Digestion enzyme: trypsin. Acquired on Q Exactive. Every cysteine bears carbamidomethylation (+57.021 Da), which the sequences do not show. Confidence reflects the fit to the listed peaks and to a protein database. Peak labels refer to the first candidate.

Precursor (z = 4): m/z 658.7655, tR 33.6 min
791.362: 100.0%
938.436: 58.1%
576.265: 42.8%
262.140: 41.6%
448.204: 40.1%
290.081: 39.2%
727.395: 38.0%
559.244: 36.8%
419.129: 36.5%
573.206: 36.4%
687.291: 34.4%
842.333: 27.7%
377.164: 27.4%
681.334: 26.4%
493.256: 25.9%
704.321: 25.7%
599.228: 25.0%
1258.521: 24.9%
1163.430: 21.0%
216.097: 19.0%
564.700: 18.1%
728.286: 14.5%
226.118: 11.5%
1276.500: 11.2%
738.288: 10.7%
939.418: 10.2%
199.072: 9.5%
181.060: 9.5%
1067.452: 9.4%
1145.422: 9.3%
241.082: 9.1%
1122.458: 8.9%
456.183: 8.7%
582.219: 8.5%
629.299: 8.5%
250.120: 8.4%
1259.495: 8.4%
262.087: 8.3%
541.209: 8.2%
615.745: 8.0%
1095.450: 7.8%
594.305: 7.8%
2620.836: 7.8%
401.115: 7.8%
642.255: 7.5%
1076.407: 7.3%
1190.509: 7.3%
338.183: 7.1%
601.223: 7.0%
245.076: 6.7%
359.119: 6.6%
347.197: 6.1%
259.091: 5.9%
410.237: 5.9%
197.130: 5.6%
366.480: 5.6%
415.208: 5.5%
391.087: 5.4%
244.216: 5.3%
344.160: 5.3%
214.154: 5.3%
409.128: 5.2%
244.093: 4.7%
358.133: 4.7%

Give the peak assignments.
y4-NH3 2+ at 216.097; TC internal at 262.087; y2 at 262.140; CE internal at 290.081; SQQ internal at 344.160; y3 at 377.164; CEE-H2O internal at 401.115; CEE internal at 419.129; y4 at 448.204; b8-H2O 2+ at 456.183; y5-NH3 at 559.244; b10-H2O 2+ at 573.206; y5 at 576.265; b10 2+ at 582.219; y6-NH3 at 687.291; y6 at 704.321; b6 at 728.286; y7 at 791.362; b7 at 842.333; y8 at 938.436; y9 at 1067.452; b9 at 1076.407; b10-H2O at 1145.422; b10 at 1163.430; b11-H2O at 1258.521; b11-NH3 at 1259.495; b11 at 1276.500

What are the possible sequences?
STCHNQNSM[Oxidation]SICEEFSQQADDK 99%

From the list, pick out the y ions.
y2, y3, y4, y5, y6, y7, y8 and y9.